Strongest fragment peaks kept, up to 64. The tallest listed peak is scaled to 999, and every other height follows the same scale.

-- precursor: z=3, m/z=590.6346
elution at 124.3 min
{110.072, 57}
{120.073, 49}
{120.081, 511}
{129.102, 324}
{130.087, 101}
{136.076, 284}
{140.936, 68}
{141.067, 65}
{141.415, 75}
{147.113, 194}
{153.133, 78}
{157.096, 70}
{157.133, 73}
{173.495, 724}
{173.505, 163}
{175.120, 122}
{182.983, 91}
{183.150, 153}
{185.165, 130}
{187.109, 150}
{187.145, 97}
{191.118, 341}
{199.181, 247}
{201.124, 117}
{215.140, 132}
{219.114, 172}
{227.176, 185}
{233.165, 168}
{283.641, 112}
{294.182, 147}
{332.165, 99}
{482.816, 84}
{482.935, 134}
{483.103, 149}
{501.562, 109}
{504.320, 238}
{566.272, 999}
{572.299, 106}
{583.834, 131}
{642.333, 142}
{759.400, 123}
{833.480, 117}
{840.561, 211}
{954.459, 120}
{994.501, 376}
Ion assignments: 110.072 [Imm-H], 120.081 [Imm-F], 129.102 [y_1-H2O], 130.087 [y_1-NH3], 147.113 [y_1], 283.641 [b_5^2], 294.182 [y_2], 332.165 [b_6^2], 504.320 [y_4], 566.272 [b_5], 833.480 [y_7], 994.501 [y_8]
Best match: HVNTNPLC(+58.01)DLTPIFK
Assignment confidence: 99%
Chemical formula: C79H124N20O24S; Monoisotopic mass: 1768.8818 Da; Cleavages seen: 7 of 14; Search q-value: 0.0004; Protein match: Nuclear pore complex protein Nup50 (NUP50, Q9UKX7); Location: 174-188; Species: Homo sapiens; Measured neutral mass: 1768.882 Da; Order taken from the database: H1-N5, D9-T11, P12-I13

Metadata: Source organism: Homo sapiens. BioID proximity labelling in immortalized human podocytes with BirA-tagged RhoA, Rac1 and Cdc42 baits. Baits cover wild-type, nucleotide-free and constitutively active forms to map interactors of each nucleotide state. Sample conditions: material: immortalized podocytes, streptavidin pulldown; treatment: BioID bait Rac1; genotype: wild type. Digested with trypsin. Tandem mass spectra were obtained on Orbitrap Fusion.